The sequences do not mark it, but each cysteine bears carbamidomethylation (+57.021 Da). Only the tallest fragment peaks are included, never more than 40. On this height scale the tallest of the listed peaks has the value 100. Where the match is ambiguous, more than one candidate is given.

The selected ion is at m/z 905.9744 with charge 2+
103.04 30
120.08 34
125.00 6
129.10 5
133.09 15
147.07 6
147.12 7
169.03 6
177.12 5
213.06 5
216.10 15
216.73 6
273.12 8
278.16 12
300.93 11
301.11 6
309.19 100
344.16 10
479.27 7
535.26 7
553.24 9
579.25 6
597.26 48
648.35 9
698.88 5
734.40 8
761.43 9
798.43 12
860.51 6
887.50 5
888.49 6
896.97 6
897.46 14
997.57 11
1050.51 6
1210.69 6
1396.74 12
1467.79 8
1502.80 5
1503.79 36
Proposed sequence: NTGAAGENVHVILQEMK, secure
Modified residues: none
Formula: C76H127N23O26S
Calculated mass: 1809.9043 Da
Precursor mass error: +16.5 ppm
Intensity explained: 32%
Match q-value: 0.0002
Precursor neutral mass: 1809.934 Da
Order not shown by the fragments: N1-T2, G6-V9, Q14-E15
Matched peaks:
103.04 30 ?
120.08 34 ?
125.00 6 ?
129.10 5 y1-H2O
133.09 15 ?
147.07 6 ?
147.12 7 y1
169.03 6 ?
177.12 5 ?
213.06 5 ?
216.10 15 b2
216.73 6 ?
273.12 8 b3
278.16 12 y2
300.93 11 ?
301.11 6 ?
309.19 100 ?
344.16 10 b4
479.27 7 ?
535.26 7 y4
553.24 9 ?
579.25 6 ?
597.26 48 ?
648.35 9 y5
698.88 5 y12²⁺
734.40 8 y13²⁺
761.43 9 y6
798.43 12 y15²⁺
860.51 6 y7
887.50 5 ?
888.49 6 ?
896.97 6 parent-H2O²⁺
897.46 14 parent-NH3²⁺
997.57 11 y8
1050.51 6 b11
1210.69 6 ?
1396.74 12 y12
1467.79 8 y13
1502.80 5 ?
1503.79 36 ?

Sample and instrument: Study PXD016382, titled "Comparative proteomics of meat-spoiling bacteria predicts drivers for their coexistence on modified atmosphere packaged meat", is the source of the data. Conditions of this sample: material: bacterial cells; medium: meat simulation medium; time: exponential growth phase. Digestion protease: trypsin. Instrument: Q Exactive HF-X (fragmentation by HCD).